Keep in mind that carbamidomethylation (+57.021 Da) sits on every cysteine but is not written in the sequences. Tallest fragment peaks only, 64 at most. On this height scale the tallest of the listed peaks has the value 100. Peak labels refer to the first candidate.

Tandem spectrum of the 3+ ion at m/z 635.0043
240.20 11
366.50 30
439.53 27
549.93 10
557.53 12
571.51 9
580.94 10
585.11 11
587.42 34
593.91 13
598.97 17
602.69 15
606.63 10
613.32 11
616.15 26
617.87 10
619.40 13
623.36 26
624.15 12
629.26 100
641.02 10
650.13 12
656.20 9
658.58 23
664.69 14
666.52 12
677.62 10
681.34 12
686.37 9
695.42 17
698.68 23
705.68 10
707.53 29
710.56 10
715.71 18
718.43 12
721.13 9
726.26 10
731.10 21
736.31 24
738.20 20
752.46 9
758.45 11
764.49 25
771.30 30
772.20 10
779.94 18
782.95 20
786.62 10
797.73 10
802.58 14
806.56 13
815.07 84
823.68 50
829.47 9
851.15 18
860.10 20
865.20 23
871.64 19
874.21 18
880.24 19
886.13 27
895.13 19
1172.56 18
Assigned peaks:
m/z 366.50: y6++
m/z 587.42: y15+++
m/z 593.91: y10++
m/z 715.71: y12++
m/z 731.10: y6
m/z 779.94: y13++
m/z 823.68: y14++
m/z 860.10: y7
Putative IDs:
* GSLSQDEVRAESIRSLR | confident, 99%
Modifications: none
Elemental formula: C77H135N27O29
Precursor error: -0.4 ppm
Explained intensity: 17%
Bonds covered: 7 of 16
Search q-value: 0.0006
Protein: Synapsin-1 (SYN1, A0A6J0TY68)
Order not fixed by the main ion series: G1-S2, D6-E7, V8-A10, S12-R17

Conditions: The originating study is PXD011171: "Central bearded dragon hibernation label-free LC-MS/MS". Sample: Pogona vitticeps. The digesting enzyme was trypsin. Analysis was carried out on Orbitrap Fusion Lumos. Fragment masses are of low resolution, good to about 0.5 m/z.